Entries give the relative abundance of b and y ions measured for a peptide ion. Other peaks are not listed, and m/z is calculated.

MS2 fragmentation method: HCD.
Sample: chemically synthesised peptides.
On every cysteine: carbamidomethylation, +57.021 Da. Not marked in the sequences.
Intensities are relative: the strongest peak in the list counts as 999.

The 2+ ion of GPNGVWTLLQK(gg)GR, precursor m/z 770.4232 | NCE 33
(155.081 50) [b2+]
(175.119 100) [y1+]
(232.140 70) [y2+]
(269.124 60) [b3+]
(326.146 110) [b4+]
(425.214 80) [b5+]
(474.278 70) [y3+]
(602.337 160) [y4+]
(611.294 60) [b6+]
(715.421 200) [y5+]
(828.505 220) [y6+]
(929.553 380) [y7+]
(1115.632 999) [y8+]
(1214.700 90) [y9+]
(1271.722 130) [y10+]
(1385.765 70) [y11+]

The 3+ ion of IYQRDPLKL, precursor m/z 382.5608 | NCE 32
(132.102 110) [y1+]
(260.197 689) [y2+]
(277.155 20) [b2+]
(373.281 60) [y3+]
(435.264 30) [y7++]
(470.334 190) [y4+]
(507.790 50) [b8++]
(516.795 100) [y8++]
(561.314 20) [b4+]
(676.341 60) [b5+]
(741.462 60) [y6+]
(773.394 999) [b6+]
(869.520 30) [y7+]
(886.478 20) [b7+]

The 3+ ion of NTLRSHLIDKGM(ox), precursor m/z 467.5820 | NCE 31
(166.053 140) [y1+]
(216.098 160) [b2+]
(223.075 140) [y2+]
(290.144 30) [y5++]
(346.686 230) [y6++]
(351.170 250) [y3+]
(355.191 649) [b6++]
(411.733 270) [b7++]
(415.215 50) [y7++]
(458.731 50) [y8++]
(466.197 789) [y4+]
(485.283 70) [b4+]
(525.788 70) [b9++]
(536.782 140) [y9++]
(572.315 110) [b5+]
(579.281 999) [y5+]
(589.836 40) [b10++]
(593.324 569) [y10++]
(618.346 100) [b11++]
(643.848 300) [y11++]
(692.365 410) [y6+]
(709.374 689) [b6+]
(822.458 60) [b7+]
(1050.569 20) [b9+]

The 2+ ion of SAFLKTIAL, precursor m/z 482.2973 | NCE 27
(132.102 999) [y1+]
(159.076 759) [b2+]
(203.139 639) [y2+]
(306.145 470) [b3+]
(316.223 10) [y3+]
(403.263 240) [y7++]
(417.271 40) [y4+]
(419.229 140) [b4+]
(545.366 719) [y5+]
(547.324 80) [b5+]
(648.372 250) [b6+]
(658.450 659) [y6+]
(761.456 210) [b7+]
(805.518 729) [y7+]
(832.493 390) [b8+]
(876.555 30) [y8+]

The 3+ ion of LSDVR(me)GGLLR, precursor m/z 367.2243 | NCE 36
(175.119 370) [y1+]
(201.123 20) [b2+]
(288.203 30) [y2+]
(343.227 20) [y6++]
(392.761 999) [y7++]
(401.287 40) [y3+]
(450.275 80) [y8++]
(458.309 50) [y4+]
(493.791 160) [y9++]
(515.330 470) [y5+]
(699.378 100) [b7+]
(812.462 20) [b8+]

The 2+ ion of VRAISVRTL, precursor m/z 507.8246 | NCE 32
(132.102 270) [y1+]
(233.150 180) [y2+]
(256.177 280) [b2+]
(391.753 440) [b7++]
(442.277 200) [b8++]
(527.330 170) [b5+]
(575.351 350) [y5+]
(626.398 170) [b6+]
(688.435 180) [y6+]
(759.472 999) [y7+]

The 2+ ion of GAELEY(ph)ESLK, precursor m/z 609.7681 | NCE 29
(129.066 460) [b2+]
(147.113 100) [y1+]
(258.108 549) [b3+]
(260.197 50) [y2+]
(347.229 110) [y3+]
(371.193 70) [b4+]
(424.676 110) [y6++]
(476.271 140) [y4+]
(481.218 230) [y7++]
(500.235 30) [b5+]
(545.739 30) [y8++]
(581.257 10) [y9++]
(719.301 619) [y5+]
(848.344 999) [y6+]
(961.428 889) [y7+]
(1090.470 90) [y8+]

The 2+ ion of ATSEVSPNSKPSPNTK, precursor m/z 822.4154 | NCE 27
(389.167 291) [b4+]
(459.256 208) [y4+]
(488.235 250) [b5+]
(535.285 166) [y10++]
(575.267 125) [b6+]
(578.801 333) [y11++]
(628.336 208) [y12++]
(643.341 541) [y6+]
(692.857 166) [y13++]
(736.373 458) [y14++]
(771.436 83) [y7+]
(786.897 83) [y15++]
(1001.490 166) [b10+]
(1069.564 999) [y10+]
(1156.596 833) [y11+]
(1255.664 208) [y12+]

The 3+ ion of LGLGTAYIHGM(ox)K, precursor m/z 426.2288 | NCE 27
(147.113 90) [y1+]
(171.113 679) [b2+]
(244.618 50) [y4++]
(284.197 40) [b3+]
(294.148 60) [y2+]
(301.160 20) [y5++]
(341.218 20) [b4+]
(351.170 330) [y3+]
(382.692 140) [y6++]
(418.210 270) [y7++]
(468.734 290) [y8++]
(488.229 849) [y4+]
(497.245 999) [y9++]
(553.787 250) [y10++]
(565.787 20) [b11++]
(582.298 509) [y11++]
(601.313 310) [y5+]
(676.366 10) [b7+]
(764.376 380) [y6+]
(835.413 300) [y7+]
(936.461 70) [y8+]
(993.482 270) [y9+]

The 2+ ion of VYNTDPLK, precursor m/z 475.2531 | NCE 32
(147.113 609) [y1+]
(260.197 140) [y2+]
(263.139 170) [b2+]
(357.250 709) [y3+]
(472.277 150) [y4+]
(573.324 160) [y5+]
(687.367 999) [y6+]
(850.430 649) [y7+]

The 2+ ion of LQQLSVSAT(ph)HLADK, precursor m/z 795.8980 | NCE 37
(147.113 200) [y1+]
(242.150 999) [b2+]
(262.140 160) [y2+]
(333.177 210) [y3+]
(370.208 539) [b3+]
(446.261 170) [y4+]
(483.293 70) [b4+]
(583.320 290) [y5+]
(922.403 90) [y8+]
(1021.471 70) [y9+]
(1108.503 140) [y10+]
(1221.588 70) [y11+]